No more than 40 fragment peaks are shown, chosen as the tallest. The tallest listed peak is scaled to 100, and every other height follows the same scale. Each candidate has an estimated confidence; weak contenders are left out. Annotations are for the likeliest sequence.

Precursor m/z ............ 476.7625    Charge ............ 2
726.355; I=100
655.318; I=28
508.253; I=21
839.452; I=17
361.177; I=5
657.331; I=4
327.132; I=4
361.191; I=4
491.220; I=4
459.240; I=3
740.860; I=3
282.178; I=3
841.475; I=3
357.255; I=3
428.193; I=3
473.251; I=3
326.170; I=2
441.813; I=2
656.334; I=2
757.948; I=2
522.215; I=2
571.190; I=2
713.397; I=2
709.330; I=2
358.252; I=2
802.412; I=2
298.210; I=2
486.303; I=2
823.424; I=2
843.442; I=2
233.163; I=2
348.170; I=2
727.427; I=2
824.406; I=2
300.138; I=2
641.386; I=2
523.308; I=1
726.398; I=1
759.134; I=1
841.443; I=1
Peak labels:
361.18	y(3)
508.25	y(4)
655.32	y(5)
726.36	y(6)
839.45	y(7)
298.21	b(3)
491.22	y(4)-NH3
709.33	y(6)-NH3
Best candidate: LLAFFADR
How sure: 99%
Chemical formula: C46H69N11O11
Matched intensity: 70%
Bond coverage: 5 of 7
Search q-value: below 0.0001
Neutral mass: 951.510 Da
Cleavage: one end was not made by the enzyme

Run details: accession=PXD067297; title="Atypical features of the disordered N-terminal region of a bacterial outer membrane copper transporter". The sample was prepared from Caulobacter vibrioides NA1000. Conditions of this sample: strain: NA1000; medium: PYE. Digestion protease: trypsin. For these measurements the instrument was timsTOF Pro.